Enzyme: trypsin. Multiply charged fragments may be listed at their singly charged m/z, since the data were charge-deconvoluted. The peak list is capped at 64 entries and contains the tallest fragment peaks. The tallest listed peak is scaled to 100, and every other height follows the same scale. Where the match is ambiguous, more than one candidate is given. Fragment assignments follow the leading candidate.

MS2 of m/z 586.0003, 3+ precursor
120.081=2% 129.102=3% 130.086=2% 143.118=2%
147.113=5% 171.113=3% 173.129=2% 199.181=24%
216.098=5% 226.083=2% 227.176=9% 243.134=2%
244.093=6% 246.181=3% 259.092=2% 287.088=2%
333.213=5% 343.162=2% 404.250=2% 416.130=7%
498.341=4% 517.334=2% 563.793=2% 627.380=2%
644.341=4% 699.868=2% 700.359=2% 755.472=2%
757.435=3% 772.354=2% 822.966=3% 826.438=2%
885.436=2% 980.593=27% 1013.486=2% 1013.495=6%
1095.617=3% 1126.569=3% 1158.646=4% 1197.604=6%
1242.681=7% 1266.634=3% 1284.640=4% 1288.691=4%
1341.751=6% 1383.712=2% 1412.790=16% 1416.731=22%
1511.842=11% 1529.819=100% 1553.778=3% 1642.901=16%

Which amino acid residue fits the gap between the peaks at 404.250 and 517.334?
Gap 113.084: leucine or isoleucine (L/I), residue mass 113.084.

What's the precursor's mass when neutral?
First m/z − 1.00728, then × 3: 1754.979 Da.

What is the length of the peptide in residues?
15 residues.

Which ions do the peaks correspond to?
129.102 = y1-H2O, 130.086 = y1-NH3, 147.113 = y1, 199.181 = a2, 227.176 = b2, 243.134 = int(LE), 246.181 = y2, 259.092 = int(EE), 333.213 = y3, 404.250 = y4, 517.334 = y5, 627.380 = y6-H2O, 699.868 = y12-H2O^2, 700.359 = y12-NH3^2, 1158.646 = y10, 1416.731 = y12, 1529.819 = y13, 1642.901 = y14

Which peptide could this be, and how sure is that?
{"LILEEERDLQLASVK": "almost certain"}